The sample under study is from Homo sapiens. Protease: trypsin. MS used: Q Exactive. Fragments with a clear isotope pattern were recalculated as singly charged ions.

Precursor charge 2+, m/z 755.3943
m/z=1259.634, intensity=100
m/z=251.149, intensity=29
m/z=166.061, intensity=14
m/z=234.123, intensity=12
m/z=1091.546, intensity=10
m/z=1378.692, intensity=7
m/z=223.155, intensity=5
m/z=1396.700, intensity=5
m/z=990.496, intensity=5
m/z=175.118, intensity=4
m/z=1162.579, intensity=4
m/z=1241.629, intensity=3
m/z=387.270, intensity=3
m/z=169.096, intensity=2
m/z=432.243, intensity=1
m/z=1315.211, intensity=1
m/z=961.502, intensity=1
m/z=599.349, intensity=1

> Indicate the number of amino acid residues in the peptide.
14 residues in total.

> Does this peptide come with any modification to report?
No, nothing to report.

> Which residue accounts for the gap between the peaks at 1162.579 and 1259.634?
The two peaks differ by 97.055; this matches proline (P), residue mass 97.053.

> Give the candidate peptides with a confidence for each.
* IHPATGGYNPDLVR (very strong)

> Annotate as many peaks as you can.
internal-PA = 169.096, y1 = 175.118, a2 = 223.155, b2 = 251.149, y3 = 387.270, y5 = 599.349, y9 = 990.496, y10 = 1091.546, y11 = 1162.579, y12-H2O = 1241.629, y12 = 1259.634, y13-H2O = 1378.692, y13 = 1396.700

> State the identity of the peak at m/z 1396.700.
That peak, m/z 1396.700, is y13: the last 13 residues (HPATGGYNPDLVR), charge 1+.